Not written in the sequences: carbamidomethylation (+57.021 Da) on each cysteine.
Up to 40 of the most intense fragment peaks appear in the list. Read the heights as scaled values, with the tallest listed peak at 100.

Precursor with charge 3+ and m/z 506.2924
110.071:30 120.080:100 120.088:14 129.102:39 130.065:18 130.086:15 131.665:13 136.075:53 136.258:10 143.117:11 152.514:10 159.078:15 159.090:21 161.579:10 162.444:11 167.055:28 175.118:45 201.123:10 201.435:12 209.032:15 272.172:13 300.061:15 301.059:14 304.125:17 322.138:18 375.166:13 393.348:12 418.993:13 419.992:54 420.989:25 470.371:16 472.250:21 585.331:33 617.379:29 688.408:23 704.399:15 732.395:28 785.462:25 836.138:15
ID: RVDTLFPAVMVLR
Assignment confidence: 99%
Molecular formula: C69H117N19O17S
Calculated monoisotopic mass: 1515.8596 Da
Precursor error: -2.8 ppm
Explained intensity: 36%
Bond coverage: 6 of 12
Protein: Putative Exopolyphosphatase (NITMOv2_4660, A0A0K2GJB3)
Organism: Nitrospira moscoviensis
Measured neutral mass: 1515.855 Da
Order not fixed by the main ion series: R1-T4, V9-L12
Ion assignments: b2-NH3 2+ 120.080; y1 175.118; b5 585.331; y5 617.379; b6 732.395; y7 785.462; y6 688.408; b4 472.250; a6 704.399

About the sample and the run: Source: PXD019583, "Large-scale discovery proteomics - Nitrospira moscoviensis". The biological source of the sample is Nitrospira moscoviensis. Sample conditions: run type: fraction series; strain: M-1; genome: NZ_CP011801.1; material: cells; medium: NOB mineral salts medium with nitrite; setting: membrane bioreactor, steady state; extract: soluble protein fraction, high pH reversed-phase fractionated; fraction: high pH fraction 8. Proteins were cut into peptides with trypsin. Instrument for these spectra: Q Exactive.